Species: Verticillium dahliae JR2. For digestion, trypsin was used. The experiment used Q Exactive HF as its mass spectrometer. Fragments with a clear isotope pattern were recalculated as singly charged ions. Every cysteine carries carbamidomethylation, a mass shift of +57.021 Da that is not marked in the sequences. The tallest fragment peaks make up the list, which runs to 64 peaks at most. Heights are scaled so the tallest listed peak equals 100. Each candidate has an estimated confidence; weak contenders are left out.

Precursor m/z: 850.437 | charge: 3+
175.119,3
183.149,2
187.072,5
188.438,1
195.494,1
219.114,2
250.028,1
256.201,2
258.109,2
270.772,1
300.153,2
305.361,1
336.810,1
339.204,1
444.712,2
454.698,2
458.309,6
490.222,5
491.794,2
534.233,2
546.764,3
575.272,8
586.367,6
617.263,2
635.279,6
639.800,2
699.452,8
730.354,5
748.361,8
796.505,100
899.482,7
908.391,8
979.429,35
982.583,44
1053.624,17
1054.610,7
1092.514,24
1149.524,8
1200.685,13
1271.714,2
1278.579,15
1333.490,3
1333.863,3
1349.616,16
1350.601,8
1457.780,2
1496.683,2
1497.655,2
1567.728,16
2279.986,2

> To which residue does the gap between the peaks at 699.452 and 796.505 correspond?
Gap of 97.053 observed, consistent with residue mass 97.053 for proline (P).

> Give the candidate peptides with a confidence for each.
[-17.0265]-QVEGHTICALGEAFAWPLQGLIR (99%)

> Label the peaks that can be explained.
175.119 (y1), 187.072 (EG internal), 219.114 (AF internal), 258.109 (GEA internal), 300.153 (LGE internal), 339.204 (PLQ internal), 454.698 (b8++), 458.309 (y4), 490.222 (b9++), 491.794 (y8++), 534.233 (b5), 546.764 (b10++), 575.272 (b11++), 586.367 (y5), 617.263 (b6-H2O), 635.279 (b6), 639.800 (b12++), 699.452 (y6), 730.354 (b7-H2O), 748.361 (b7), 796.505 (y7), 908.391 (b8), 979.429 (b9), 982.583 (y8), 1053.624 (y9), 1092.514 (b10), 1149.524 (b11), 1200.685 (y10), 1271.714 (y11), 1278.579 (b12), 1349.616 (b13), 1457.780 (y13), 1496.683 (b14), 1567.728 (b15)

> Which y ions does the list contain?
y1, y4, y5, y6, y7, y8, y9, y10, y11 and y13.